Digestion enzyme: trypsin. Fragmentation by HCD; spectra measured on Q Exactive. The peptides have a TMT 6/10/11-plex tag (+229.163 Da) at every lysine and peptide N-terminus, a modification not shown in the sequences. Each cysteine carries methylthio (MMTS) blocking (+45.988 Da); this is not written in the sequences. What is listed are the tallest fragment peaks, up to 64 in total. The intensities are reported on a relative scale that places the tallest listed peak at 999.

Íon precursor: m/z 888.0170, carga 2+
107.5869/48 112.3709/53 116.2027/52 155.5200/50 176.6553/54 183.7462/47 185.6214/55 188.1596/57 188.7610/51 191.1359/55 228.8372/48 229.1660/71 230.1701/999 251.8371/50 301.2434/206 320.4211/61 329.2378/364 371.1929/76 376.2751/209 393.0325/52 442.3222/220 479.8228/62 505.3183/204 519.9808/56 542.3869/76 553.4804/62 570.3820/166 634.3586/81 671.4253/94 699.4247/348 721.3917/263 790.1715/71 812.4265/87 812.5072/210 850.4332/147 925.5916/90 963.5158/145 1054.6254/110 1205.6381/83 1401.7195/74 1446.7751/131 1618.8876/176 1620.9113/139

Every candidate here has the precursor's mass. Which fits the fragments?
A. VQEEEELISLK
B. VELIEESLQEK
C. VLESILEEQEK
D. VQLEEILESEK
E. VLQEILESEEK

Best fit: E
The b and y ions that match come to 3 for A, 4 for B, 5 for C, 9 for D and 15 for E.

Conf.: confident
Fragment annotation:
m/z 230.17: whole tag
m/z 301.24: a(1)
m/z 329.24: b(1)
m/z 371.19: int. LQE
m/z 376.28: y(1)
m/z 442.32: b(2)
m/z 505.32: y(2)
m/z 542.39: a(3)
m/z 570.38: b(3)
m/z 634.36: y(3)
m/z 671.43: a(4)
m/z 699.42: b(4)
m/z 721.39: y(4)
m/z 812.51: b(5)
m/z 850.43: y(5)
m/z 925.59: b(6)
m/z 963.52: y(6)
m/z 1054.63: b(7)
m/z 1205.64: y(8)
m/z 1446.78: y(10)